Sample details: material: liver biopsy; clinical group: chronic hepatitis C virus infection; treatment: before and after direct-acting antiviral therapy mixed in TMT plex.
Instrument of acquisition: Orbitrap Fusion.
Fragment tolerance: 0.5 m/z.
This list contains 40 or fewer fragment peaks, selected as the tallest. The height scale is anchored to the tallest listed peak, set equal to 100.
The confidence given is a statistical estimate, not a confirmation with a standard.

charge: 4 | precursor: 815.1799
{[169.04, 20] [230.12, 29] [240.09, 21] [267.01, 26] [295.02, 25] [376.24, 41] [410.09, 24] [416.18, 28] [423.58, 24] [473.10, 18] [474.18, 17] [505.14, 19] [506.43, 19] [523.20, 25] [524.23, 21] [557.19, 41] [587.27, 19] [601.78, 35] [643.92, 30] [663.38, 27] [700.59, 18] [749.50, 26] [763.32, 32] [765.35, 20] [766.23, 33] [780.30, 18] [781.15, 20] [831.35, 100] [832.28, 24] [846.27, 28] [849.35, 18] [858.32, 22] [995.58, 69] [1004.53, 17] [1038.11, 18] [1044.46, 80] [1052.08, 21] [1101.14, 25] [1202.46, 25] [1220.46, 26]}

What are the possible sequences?
1. [TMT6plex]-AK[TMT6plex]PYEGS[Phospho]ILEADC[Carbamidomethyl]DILIPAASEK[TMT6plex] (prob. 0.99)

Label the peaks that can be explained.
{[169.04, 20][none] [230.12, 29][none] [240.09, 21][none] [267.01, 26][none] [295.02, 25][none] [376.24, 41][y1] [410.09, 24][none] [416.18, 28][y6(2+)] [423.58, 24][none] [473.10, 18][y7(2+)] [474.18, 17][none] [505.14, 19][y2] [506.43, 19][none] [523.20, 25][none] [524.23, 21][none] [557.19, 41][none] [587.27, 19][b7-H3PO4(2+)] [601.78, 35][none] [643.92, 30][b8-H3PO4(2+)] [663.38, 27][y4] [700.59, 18][b9-H3PO4(2+)] [749.50, 26][b9(2+)] [763.32, 32][none] [765.35, 20][b10-H3PO4(2+)] [766.23, 33][none] [780.30, 18][none] [781.15, 20][y12(2+)] [831.35, 100][y6] [832.28, 24][y6 isotope] [846.27, 28][none] [849.35, 18][b11(2+)] [858.32, 22][b12-H3PO4(2+)] [995.58, 69][b14-H3PO4(2+)] [1004.53, 17][none] [1038.11, 18][none] [1044.46, 80][b14(2+)] [1052.08, 21][b15-H3PO4(2+)] [1101.14, 25][b15(2+)] [1202.46, 25][none] [1220.46, 26][none]}

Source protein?
Glutamate dehydrogenase 1, mitochondrial (GLUD1, P00367), residues 364 to 386.

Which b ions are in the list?
b9, b11, b14 and b15.